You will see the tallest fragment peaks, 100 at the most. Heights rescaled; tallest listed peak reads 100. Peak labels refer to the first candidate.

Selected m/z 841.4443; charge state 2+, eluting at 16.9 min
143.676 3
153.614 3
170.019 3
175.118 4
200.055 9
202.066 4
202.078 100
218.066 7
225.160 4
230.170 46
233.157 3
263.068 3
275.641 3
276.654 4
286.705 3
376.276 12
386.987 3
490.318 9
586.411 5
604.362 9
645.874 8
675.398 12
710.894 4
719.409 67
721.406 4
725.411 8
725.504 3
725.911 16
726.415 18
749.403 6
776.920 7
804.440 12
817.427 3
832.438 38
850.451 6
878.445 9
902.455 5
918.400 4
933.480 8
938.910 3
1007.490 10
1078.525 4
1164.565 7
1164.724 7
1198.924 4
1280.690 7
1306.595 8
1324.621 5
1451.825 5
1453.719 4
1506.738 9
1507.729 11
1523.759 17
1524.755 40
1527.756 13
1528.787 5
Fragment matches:
230.170	cleaved tag
376.276	y1
490.318	y2
604.362	y3
645.874	y7²⁺
675.398	y4
710.894	y8-NH3²⁺
719.409	y8²⁺
721.406	a4
749.403	b4
776.920	y9²⁺
804.440	y5
832.438	precursor-H2O²⁺
850.451	a5
878.445	b5
933.480	y6
1007.490	b6
1078.525	b7
Candidate sequences:
#1 EDFK[TMT6plex]EEANNK[TMT6plex] [almost certain]
Chemical formula: C67[13C]8H118N16[15N]2O25
Calculated monoisotopic mass: 1680.8725 Da
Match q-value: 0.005
Neutral mass: 1680.874 Da
Residues the ladder does not order: none

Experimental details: This one is from Chryseobacterium sp. P567. Sample conditions: strain: WX1; material: cells; time: 24 h; medium: doxycycline degradation medium. Digestion enzyme: trypsin. MS instrument: Orbitrap Exploris 480 | fragmentation: HCD.